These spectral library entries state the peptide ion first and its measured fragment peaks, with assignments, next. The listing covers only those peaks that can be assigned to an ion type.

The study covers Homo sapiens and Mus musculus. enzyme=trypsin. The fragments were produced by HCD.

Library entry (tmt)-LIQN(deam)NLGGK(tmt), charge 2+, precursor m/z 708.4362
230.169 = 100% <cleaved tag>
315.259 = 23% <a1>
343.255 = 41% <b1>
376.276 = 25% <y1>
428.344 = 6% <a2>
433.298 = 8% <y2>
456.340 = 20% <b2>
490.320 = 18% <y3>
556.400 = 3% <a3>
584.401 = 13% <b3>
585.395 = 2% <y4-18>
603.406 = 10% <y4>
682.409 = 2% <b4-17>
699.428 = 35% <b4>
699.919 = 5% <prec-17^2>
717.451 = 44% <y5>
813.472 = 5% <b5>
815.460 = 3% <y6-17>
832.478 = 15% <y6>
943.517 = 5% <y7-17>
960.534 = 8% <y7>
983.573 = 2% <b7>
1073.621 = 6% <y8>
Estimated probability: 0.99

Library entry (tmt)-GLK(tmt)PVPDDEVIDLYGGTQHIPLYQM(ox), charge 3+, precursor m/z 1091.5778
110.071 = 28% <imm H>
136.075 = 16% <imm Y>
166.053 = 7% <y1>
183.149 = 12% <int(IP-28)>
211.144 = 22% <int(IP)>
213.087 = 11% <int(PD)>
223.155 = 4% <int(HI-28)>
230.170 = 55% <cleaved tag>
251.150 = 4% <int(HI)>
276.101 = 16% <y2-18>
277.086 = 14% <y2-17>
287.192 = 8% <b1>
292.129 = 18% <int(YQ)>
294.112 = 13% <y2>
328.114 = 6% <int(PDD)>
372.281 = 5% <a2>
374.208 = 11% <int(PLY)>
379.271 = 13% <b3^2>
400.276 = 7% <b2>
427.800 = 4% <b4^2>
477.333 = 41% <b5^2>
502.268 = 11% <int(PLYQ)>
556.226 = 5% <int(PDDEV)>
583.373 = 39% <b7^2>
603.315 = 10% <y5-64>
640.886 = 62% <b8^2>
667.314 = 26% <y5>
705.407 = 71% <b9^2>
729.539 = 7% <a3>
754.942 = 49% <b10^2>
757.536 = 30% <b3>
859.988 = 7% <b12-18^2>
868.998 = 100% <b12^2>
925.538 = 17% <b13^2>
926.041 = 23% <b13^2 13C>
953.657 = 23% <b5>
1007.072 = 6% <b14^2>
1007.573 = 9% <b14^2 13C>
1035.582 = 4% <b15^2>
1105.619 = 5% <b17-18^2>
1165.747 = 5% <b7>
1280.764 = 9% <b8>
1409.809 = 7% <b9>
1508.868 = 6% <b10>
Estimated probability: 0.99